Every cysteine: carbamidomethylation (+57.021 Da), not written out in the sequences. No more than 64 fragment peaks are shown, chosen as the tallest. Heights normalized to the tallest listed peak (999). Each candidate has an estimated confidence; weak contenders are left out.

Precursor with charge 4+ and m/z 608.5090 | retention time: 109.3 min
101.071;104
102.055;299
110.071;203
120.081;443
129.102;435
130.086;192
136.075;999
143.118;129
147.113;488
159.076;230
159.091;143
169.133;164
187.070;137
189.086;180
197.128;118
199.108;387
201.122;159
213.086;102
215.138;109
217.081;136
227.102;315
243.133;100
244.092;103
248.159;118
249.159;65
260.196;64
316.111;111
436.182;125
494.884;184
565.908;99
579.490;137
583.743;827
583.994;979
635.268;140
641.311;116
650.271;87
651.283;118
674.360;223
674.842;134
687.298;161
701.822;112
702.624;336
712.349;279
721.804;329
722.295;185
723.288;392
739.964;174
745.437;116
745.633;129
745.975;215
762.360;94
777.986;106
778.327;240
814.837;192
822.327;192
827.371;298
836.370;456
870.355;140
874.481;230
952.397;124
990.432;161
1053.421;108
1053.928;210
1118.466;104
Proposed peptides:
1) VPESDFQWPRDDHGDVDCEK: very strong
Modified residues: only the fixed ones | Chemical formula: C103H147N29O38S | Calculated monoisotopic mass: 2430.0183 Da | Mass error: -4.7 ppm | Matched intensity: 48% | Cleavages seen: 10 of 19 | Protein's organism: Homo sapiens | Stretches of unproven order: S4-D5, F6-Q7, P9-H13, G14-D15, V16-D17, C18-E19
Identified fragments: 583.99 = y19⁴⁺+i; 583.74 = y19⁴⁺; 147.11 = y1; 120.08 = immonium F; 129.10 = y1-H2O; 702.62 = y17³⁺; 721.80 = y12²⁺; 102.06 = immonium E; 778.33 = y19³⁺+i; 1053.93 = y17²⁺+i; 110.07 = immonium H; 130.09 = y1-NH3; 814.84 = y13²⁺; 822.33 = y7; 169.13 = a2; 159.09 = immonium W; 635.27 = y15³⁺; 870.36 = y14-NH3²⁺; 745.63 = y18³⁺; 436.18 = y3; 952.40 = y15²⁺; 197.13 = b2; 1053.42 = y17²⁺; 777.99 = y19³⁺; 101.07 = immonium Q; 650.27 = y5

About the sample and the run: Derived from Homo sapiens. Sample conditions: material: colorectal tissue, microdissected cells (FFPE); clinical group: normal mucosa. The enzyme used for digestion was trypsin. These are HCD spectra.